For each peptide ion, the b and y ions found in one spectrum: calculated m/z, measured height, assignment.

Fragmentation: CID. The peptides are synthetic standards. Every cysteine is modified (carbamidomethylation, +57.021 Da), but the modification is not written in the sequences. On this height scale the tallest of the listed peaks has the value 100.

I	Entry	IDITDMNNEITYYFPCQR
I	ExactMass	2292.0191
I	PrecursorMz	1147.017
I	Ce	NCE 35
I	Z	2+
m/z	Rel. Int.	ion
463.208	2	y3
558.277	2	b5
560.261	100	y4
689.317	3	b6
707.329	94	y5
803.360	2	b7
870.393	73	y6
917.403	3	b8
976.419	2	y15^2+
1032.961	3	y16^2+
1033.456	35	y7
1046.446	11	b9
1134.504	42	y8
1159.530	4	b10
1247.588	15	y9
1260.578	6	b11
1376.630	7	y10
1423.641	13	b12
1490.673	6	y11
1586.704	23	b13
1604.716	7	y12
1733.773	27	b14
1735.757	17	y13
1850.784	2	y14
$$$$

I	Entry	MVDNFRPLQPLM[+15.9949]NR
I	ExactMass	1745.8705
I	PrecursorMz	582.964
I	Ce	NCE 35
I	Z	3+
m/z	Rel. Int.	ion
231.116	5	b2
323.671	5	y5^2+
346.143	2	b3
436.197	1	y3
460.186	1	b4
487.250	2	b8^2+
492.768	2	y8^2+
551.279	14	b9^2+
570.819	7	y9^2+
607.254	2	b5
644.353	7	y10^2+
646.334	24	y5
701.375	10	y11^2+
758.888	100	y12^2+
763.356	2	b6
774.393	15	y6
808.422	14	y13^2+
1101.551	2	b9
$$$$

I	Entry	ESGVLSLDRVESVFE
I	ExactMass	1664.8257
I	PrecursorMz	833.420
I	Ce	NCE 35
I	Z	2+
m/z	Rel. Int.	ion
295.129	43	y2
373.172	18	b4
394.197	6	y3
481.229	13	y4
486.256	4	b5
528.788	1	b10^2+
573.288	2	b6
593.309	5	b11^2+
610.272	10	y5
636.825	19	b12^2+
647.338	3	y11^2+
686.372	34	b7
696.872	5	y12^2+
709.340	9	y6
725.383	5	y13^2+
759.894	43	b14^2+
768.899	7	y14^2+
801.399	24	b8
865.441	6	y7
957.500	9	b9
980.468	11	y8
1056.568	26	b10
1093.552	6	y9
1180.584	16	y10
1185.611	51	b11
1272.643	16	b12
1293.668	18	y11
1371.711	100	b13
1449.758	3	y13
1518.780	1	b14
$$$$

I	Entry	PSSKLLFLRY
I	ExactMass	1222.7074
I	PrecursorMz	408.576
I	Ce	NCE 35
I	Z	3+
m/z	Rel. Int.	ion
182.081	7	y1
185.092	7	b2
200.613	3	b4^2+
226.137	1	y3^2+
257.155	9	b5^2+
272.124	2	b3
299.671	85	y4^2+
313.697	31	b6^2+
338.182	11	y2
356.213	9	y5^2+
387.231	10	b7^2+
400.219	22	b4
451.266	53	y3
476.803	6	y7^2+
513.303	10	b5
520.319	25	y8^2+
521.824	6	b9^2+
563.835	100	y9^2+
598.335	94	y4
626.387	4	b6
711.419	22	y5
824.503	11	y6
$$$$

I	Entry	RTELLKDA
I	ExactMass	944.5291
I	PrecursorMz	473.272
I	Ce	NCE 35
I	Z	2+
m/z	Rel. Int.	ion
205.082	9	y2
333.177	11	y3
371.235	2	b6^2+
387.199	6	b3
428.748	100	b7^2+
446.261	3	y4
500.283	11	b4
559.345	2	y5
613.367	73	b5
741.462	26	b6
$$$$

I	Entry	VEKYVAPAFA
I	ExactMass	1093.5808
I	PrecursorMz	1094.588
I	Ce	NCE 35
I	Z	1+
m/z	Rel. Int.	ion
357.213	2	b3
405.213	9	y4
476.250	14	y5
520.277	8	b4
575.319	6	y6
619.345	18	b5
690.382	100	b6
738.382	4	y7
787.435	5	b7
858.472	19	b8
866.477	12	y8
995.520	1	y9
1005.540	79	b9
$$$$

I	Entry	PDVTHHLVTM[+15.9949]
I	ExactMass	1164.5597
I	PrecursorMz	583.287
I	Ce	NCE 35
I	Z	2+
m/z	Rel. Int.	ion
166.053	8	y1
213.087	10	b2
267.101	58	y2
312.155	10	b3
344.164	4	b6^2+
366.169	12	y3
400.706	10	b7^2+
413.203	4	b4
427.713	8	y7^2+
450.240	18	b8^2+
477.247	18	y8^2+
479.253	12	y4
500.764	46	b9^2+
534.761	8	y9^2+
550.262	100	b5
616.312	14	y5
687.321	24	b6
753.371	12	y6
800.405	28	b7
854.419	18	y7
899.473	86	b8
953.487	6	y8
1000.521	28	b9
1068.514	2	y9
$$$$

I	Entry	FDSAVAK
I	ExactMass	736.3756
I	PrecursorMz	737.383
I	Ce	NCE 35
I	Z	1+
m/z	Rel. Int.	ion
218.150	5	y2
263.103	3	b2
317.218	12	y3
350.135	7	b3
388.255	4	y4
421.172	13	b4
475.287	100	y5
520.240	22	b5
590.314	26	y6
591.277	17	b6
$$$$

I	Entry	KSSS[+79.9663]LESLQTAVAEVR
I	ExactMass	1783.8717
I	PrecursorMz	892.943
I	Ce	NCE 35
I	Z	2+
m/z	Rel. Int.	ion
274.187	14	y2
403.230	7	y3
456.707	1	b8^2+
470.165	1	b4
474.267	26	y4
573.336	20	y5
583.249	3	b5
601.822	1	y11^2+
644.373	17	y6
658.364	3	y12^2+
691.832	2	b13^2+
712.291	13	b6
745.420	31	y7
756.353	1	b14^2+
785.380	3	y14^2+
799.323	8	b7
805.887	1	b15^2+
828.896	100	y15^2+
873.479	33	y8
912.407	7	b8
986.563	22	y9
1040.466	8	b9
1073.595	58	y10
1141.514	3	b10
1202.638	32	y11
1212.551	5	b11
1311.619	12	b12
1315.722	21	y12
1382.656	5	b13
1482.720	3	y13
1511.699	8	b14
1569.752	4	y14
1610.767	6	b15
1656.784	2	y15
$$$$

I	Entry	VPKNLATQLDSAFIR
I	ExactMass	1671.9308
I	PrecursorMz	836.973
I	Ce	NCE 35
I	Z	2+
m/z	Rel. Int.	ion
288.203	2	y2
325.223	5	b3
435.271	6	y3
439.266	5	b4
483.293	2	b9^2+
506.309	3	y4
525.783	3	y9^2+
552.350	19	b5
593.341	46	y5
617.843	2	y11^2+
619.841	1	b12^2+
623.388	16	b6
708.367	18	y6
724.435	11	b7
738.912	100	y13^2+
749.917	2	b14^2+
787.438	72	y14^2+
821.452	18	y7
852.494	6	b8
949.510	14	y8
965.578	10	b9
1050.558	44	y9
1080.605	30	b10
1121.595	47	y10
1167.637	2	b11
1234.679	20	y11
1238.674	5	b12
1348.722	30	y12
1385.742	2	b13
1476.817	6	y13
1498.826	7	b14
$$$$